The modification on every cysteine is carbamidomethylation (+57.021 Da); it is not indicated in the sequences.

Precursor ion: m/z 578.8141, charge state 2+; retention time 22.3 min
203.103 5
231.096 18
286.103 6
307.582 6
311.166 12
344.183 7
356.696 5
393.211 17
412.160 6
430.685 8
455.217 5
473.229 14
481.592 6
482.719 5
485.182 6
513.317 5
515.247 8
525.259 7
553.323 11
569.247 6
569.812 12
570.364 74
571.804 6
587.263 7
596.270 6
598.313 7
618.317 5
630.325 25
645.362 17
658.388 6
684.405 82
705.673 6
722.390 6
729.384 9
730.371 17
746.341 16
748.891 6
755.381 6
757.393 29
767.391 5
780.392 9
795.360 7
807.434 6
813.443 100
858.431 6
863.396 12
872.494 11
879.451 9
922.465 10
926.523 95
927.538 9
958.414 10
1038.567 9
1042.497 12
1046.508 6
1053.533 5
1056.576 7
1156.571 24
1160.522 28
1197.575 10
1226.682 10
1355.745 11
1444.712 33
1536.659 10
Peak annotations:
813.443 y7
926.523 y8
684.405 y6
570.364 y5
231.096 b2
473.229 b4
569.812 precursor-H2O++
1038.567 y9-NH3
587.263 b5
344.183 b3
569.247 b5-H2O
455.217 b4-H2O
203.103 a2
Likeliest peptide: TEIENPVVQK - 90%
Elemental formula: C50H85N13O18
Precursor error: +0.1 ppm
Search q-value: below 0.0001
From protein: Sulfite reductase (Ferredoxin) (SAMN05444388_101434, A0A1M5GIU7)
Protein positions: 6-15
Precursor neutral mass: 1155.614 Da
Stretches of unproven order: T1-E2, P6-K10

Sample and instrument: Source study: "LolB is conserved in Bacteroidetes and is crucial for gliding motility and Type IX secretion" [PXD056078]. The biological source of the sample is Flavobacterium johnsoniae. The peptides result from digestion with trypsin. Note that the instrument was timsTOF Pro.